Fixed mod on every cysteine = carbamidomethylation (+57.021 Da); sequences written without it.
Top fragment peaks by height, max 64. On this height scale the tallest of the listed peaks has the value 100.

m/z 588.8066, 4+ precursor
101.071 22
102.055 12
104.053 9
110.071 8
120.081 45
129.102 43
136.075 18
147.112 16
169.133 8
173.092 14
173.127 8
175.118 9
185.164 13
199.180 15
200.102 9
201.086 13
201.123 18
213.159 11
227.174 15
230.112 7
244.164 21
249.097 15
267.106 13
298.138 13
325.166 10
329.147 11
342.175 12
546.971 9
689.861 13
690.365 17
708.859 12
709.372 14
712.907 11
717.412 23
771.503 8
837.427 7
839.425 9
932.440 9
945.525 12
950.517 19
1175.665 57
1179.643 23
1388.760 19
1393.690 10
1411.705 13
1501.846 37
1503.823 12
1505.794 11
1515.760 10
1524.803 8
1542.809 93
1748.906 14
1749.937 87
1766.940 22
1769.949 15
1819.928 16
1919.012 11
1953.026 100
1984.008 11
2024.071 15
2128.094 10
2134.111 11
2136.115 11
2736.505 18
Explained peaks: {"imm Q": 101.071, "imm E": 102.055, "imm H": 110.071, "imm F": 120.081, "imm Y": 136.075, "a(2)": 173.092, "y(1)": 175.118, "b(2)": 201.086, "int APE": 298.138, "b(3)": 329.147, "y(13)-H2O": 1524.803, "y(13)": 1542.809, "y(17)": 1953.026, "y(18)": 2024.071, "y(19)-H2O": 2134.111}
Top hit: AEQAPEALPHLSPEALGYFRR
Probability correct: 90%
Mods: none; Formula: C106H162N30O31; Calculated mass: 2351.2022 Da; Matched intensity: 33%; Source protein: Nucleolar protein 9 (Nop9, Q8BMC4); Protein positions: 47-67; Taxon: Mus musculus; Observed mass: 2351.197 Da; Order taken from the database: A1-E2, P5-L8, P9-R20

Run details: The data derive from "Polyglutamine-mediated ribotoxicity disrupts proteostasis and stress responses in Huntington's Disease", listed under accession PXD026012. Organisms in this study: Homo sapiens and Mus musculus. Experimental condition: method: HCD, Orbitrap MS/MS peak list (MaxQuant). Proteins were subjected to digestion with trypsin. Note that fragments of known charge are reported as if singly charged.